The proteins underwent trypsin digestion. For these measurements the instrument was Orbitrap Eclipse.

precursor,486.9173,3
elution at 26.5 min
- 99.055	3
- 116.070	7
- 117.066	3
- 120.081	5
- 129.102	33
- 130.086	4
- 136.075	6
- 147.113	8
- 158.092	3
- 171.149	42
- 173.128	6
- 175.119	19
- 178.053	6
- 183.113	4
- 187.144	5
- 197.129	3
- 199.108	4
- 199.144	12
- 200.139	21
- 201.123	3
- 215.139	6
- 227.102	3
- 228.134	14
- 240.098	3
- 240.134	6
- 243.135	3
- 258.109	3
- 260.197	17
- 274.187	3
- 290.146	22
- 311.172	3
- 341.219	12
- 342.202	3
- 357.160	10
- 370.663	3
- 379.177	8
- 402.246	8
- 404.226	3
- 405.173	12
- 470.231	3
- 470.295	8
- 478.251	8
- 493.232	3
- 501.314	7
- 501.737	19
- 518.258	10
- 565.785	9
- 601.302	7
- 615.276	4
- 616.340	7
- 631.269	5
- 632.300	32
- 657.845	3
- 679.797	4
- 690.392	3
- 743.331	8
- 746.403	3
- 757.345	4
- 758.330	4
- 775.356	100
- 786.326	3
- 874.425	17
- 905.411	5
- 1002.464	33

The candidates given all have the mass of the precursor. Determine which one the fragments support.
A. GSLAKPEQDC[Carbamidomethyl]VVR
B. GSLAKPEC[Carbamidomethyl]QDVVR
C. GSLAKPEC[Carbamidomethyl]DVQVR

Pick C, GSLAKPEC[Carbamidomethyl]DVQVR. Tally of matched b and y ions: 8 for A, 9 for B and 11 for C.

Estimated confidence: 99%
Peak labels: 175.119 = y1, 274.187 = y2, 402.246 = y3, 501.314 = y4, 616.340 = y5, 905.411 = y7, 1002.464 = y8, 501.737 = y8 2+, 565.785 = y9 2+, 601.302 = y10 2+, 657.845 = y11 2+, 158.092 = y1-NH3, 240.134 = b3-H2O, 311.172 = b4-H2O, 117.066 = a2